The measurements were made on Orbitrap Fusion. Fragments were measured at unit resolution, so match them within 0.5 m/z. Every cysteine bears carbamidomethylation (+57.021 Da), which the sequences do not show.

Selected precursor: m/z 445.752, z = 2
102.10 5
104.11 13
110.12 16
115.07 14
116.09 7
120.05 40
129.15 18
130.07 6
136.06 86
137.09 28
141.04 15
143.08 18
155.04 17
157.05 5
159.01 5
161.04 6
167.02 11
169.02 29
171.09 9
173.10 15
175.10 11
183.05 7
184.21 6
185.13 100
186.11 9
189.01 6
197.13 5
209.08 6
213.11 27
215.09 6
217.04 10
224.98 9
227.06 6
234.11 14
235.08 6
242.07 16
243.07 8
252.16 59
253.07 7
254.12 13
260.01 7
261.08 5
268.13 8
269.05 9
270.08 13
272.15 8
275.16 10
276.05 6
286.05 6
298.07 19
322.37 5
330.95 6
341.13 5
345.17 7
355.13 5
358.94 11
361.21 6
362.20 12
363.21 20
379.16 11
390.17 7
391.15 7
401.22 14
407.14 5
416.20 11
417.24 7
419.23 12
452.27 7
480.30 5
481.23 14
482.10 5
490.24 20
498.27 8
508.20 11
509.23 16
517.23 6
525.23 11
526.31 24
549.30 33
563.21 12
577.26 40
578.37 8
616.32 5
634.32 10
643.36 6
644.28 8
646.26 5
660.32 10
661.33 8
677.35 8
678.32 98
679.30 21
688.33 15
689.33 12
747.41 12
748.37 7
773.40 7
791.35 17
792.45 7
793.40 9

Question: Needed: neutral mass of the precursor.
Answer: First m/z − 1.00728, then × 2: 889.489 Da.

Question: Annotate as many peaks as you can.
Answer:
  185.13 y1 or a2
  678.32 y6
  120.05 imm. F
  577.26 y5
  213.11 b2
  679.30 y6 isotope
  490.24 y4
  791.35 y7
  688.33 b7-H2O
  401.22 b4
  254.12 y2-H2O
  419.23 y3
  660.32 y6-H2O
  272.15 y2
  578.37 y5 isotope
  792.45 y7 isotope
  773.40 y7-H2O

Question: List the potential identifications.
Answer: {"VLTSAFSR(+10.01)": "99%"}

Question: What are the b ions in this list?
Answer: b2 and b4.

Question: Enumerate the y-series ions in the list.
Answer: y2, y3, y4, y5, y6 and y7.

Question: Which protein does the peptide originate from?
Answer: N-terminal kinase-like protein (SCYL1, Q96KG9), residues 467 to 474.

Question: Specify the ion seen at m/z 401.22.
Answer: m/z 401.22 is labelled b4, which refers to the first 4 residues (VLTS), charge 1+.